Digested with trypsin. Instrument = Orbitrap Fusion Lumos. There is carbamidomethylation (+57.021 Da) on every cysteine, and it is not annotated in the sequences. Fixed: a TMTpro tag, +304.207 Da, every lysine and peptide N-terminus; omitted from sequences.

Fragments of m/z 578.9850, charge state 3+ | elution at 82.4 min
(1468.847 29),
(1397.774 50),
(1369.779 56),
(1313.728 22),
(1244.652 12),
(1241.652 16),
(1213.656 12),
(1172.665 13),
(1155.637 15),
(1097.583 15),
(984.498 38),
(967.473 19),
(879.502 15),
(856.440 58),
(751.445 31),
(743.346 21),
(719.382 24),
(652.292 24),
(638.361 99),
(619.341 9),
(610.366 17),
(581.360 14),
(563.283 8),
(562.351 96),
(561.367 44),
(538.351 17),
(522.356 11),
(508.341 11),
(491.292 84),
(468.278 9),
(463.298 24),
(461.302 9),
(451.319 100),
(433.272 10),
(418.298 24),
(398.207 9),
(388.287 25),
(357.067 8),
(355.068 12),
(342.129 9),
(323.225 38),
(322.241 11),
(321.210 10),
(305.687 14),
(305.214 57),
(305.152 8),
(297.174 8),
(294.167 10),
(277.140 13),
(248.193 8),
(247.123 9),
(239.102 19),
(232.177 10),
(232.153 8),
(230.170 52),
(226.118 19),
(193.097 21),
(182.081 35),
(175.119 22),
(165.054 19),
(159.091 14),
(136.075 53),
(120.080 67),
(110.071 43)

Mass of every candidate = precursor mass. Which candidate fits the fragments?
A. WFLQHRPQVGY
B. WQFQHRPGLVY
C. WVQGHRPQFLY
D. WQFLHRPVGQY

Option: A; peptide: WFLQHRPQVGY. b and y ion matches: 14 for A, 4 for B, 3 for C and 9 for D.

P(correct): 99%
Annotation: 182.081 = y1, 239.102 = y2, 563.283 = y5, 719.382 = y6, 856.440 = y7, 984.498 = y8, 1097.583 = y9, 1244.652 = y10, 491.292 = b1, 638.361 = b2, 751.445 = b3, 879.502 = b4, 1172.665 = b6, 1397.774 = b8, 967.473 = y8-NH3, 1155.637 = b6-NH3, 463.298 = a1, 610.366 = a2, 1369.779 = a8, 226.118 = internal PQ, 294.167 = internal HR, 110.071 = immonium H, 120.080 = immonium F, 136.075 = immonium Y, 159.091 = immonium W, 305.214 = intact tag